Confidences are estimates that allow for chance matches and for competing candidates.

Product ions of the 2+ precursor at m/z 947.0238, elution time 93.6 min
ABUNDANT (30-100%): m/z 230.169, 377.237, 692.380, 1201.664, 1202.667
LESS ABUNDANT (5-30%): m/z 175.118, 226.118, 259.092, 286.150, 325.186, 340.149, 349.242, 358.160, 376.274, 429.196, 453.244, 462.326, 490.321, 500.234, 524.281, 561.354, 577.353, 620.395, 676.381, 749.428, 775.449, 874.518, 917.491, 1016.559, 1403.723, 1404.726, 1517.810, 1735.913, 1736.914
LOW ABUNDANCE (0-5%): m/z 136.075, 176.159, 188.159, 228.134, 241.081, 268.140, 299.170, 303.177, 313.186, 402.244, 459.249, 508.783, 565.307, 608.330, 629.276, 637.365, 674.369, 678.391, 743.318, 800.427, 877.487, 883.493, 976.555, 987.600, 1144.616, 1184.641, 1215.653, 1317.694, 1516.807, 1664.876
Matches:
  [+229.1629]-FLSDPQVQALYVQR [confident, 99%]
Elemental formula: C84[13C]4H138N21[15N]O24; Backbone bonds with an ion: 12 of 13; Source protein: Dynein heavy chain, cytoplasmic (Dhc64C, P37276); Residues: 64-77; Protein's organism: Drosophila melanogaster; Observed mass: 1892.033 Da; Residues whose order the peaks leave open: P5-Q6
Peaks accounted for: 175.118: y1, 303.177: y2, 402.244: y3, 565.307: y4, 678.391: y5, 749.428: y6, 877.487: y7, 976.555: y8, 1201.664: y10, 1403.723: y12, 1516.807: y13, 377.237: b1, 490.321: b2, 577.353: b3, 692.380: b4, 917.491: b6, 1016.559: b7, 1144.616: b8, 1215.653: b9, 286.150: y2-NH3, 1184.641: y10-NH3, 674.369: b4-H2O, 349.242: a1, 462.326: a2, 226.118: int PQ, 228.134: int QV, 299.170: int VQA, 313.186: int QAL, 325.186: int PQV, 453.244: int PQVQ, 524.281: int PQVQA, 637.365: int PQVQAL, 136.075: immonium Y, 230.169: whole tag, 1202.667: y10 iso1, 1404.726: y12 iso1, 1517.810: y13 iso1

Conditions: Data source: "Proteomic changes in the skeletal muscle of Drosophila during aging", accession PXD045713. The sample was obtained from Drosophila melanogaster. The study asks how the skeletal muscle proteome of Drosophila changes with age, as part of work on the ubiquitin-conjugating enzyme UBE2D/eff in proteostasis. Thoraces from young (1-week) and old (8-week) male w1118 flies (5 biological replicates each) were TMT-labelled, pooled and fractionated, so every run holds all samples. Recorded for this sample: run type: fraction series; strain: w1118; material: thorax (skeletal muscle), male; mixed conditions: age 1 week and 8 weeks; fraction: 4. Enzymatic digestion was performed using trypsin. Which instrument and fragmentation? Orbitrap Fusion and HCD.